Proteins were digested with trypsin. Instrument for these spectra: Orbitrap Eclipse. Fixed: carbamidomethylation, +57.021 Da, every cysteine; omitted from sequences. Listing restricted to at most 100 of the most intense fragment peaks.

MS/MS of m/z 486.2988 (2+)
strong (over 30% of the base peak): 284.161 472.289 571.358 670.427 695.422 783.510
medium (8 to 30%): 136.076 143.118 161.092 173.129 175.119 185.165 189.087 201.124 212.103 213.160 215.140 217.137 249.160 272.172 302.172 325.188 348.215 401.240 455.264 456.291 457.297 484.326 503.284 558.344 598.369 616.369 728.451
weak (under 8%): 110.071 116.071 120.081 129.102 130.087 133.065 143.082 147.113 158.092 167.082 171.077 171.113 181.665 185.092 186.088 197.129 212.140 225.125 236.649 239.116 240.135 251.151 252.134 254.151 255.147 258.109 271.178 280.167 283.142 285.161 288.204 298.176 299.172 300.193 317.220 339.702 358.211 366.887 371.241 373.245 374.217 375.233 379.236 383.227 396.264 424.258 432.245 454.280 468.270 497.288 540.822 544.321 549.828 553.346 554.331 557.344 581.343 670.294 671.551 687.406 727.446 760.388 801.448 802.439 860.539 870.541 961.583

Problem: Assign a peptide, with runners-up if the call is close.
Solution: TSLVVPSIR (confidence 99%)

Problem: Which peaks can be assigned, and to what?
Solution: 175.119: y1, 288.204: y2, 375.233: y3, 472.289: y4, 236.649: y4²⁺, 571.358: y5, 670.427: y6, 783.510: y7, 870.541: y8, 189.087: b2, 302.172: b3, 401.240: b4, 158.092: y1-NH3, 271.178: y2-NH3, 358.211: y3-NH3, 454.280: y4-H2O, 455.264: y4-NH3, 553.346: y5-H2O, 554.331: y5-NH3, 171.077: b2-H2O, 284.161: b3-H2O, 383.227: b4-H2O, 161.092: a2, 373.245: a4, 167.082: int(PS-H2O), 173.129: int(SL-CO), 185.092: int(PS), 185.165: int(LV-CO), 197.129: int(VP), 201.124: int(SL), 213.160: int(LV), 280.167: int(PSI-H2O), 298.176: int(PSI), 300.193: int(SLV)
Further peaks fit a co-eluting peptide: YIPNLVPR/2 at m/z 486.29, with 272.172: y2, 371.241: y3, 484.326: y4, 598.369: y5, 695.422: y6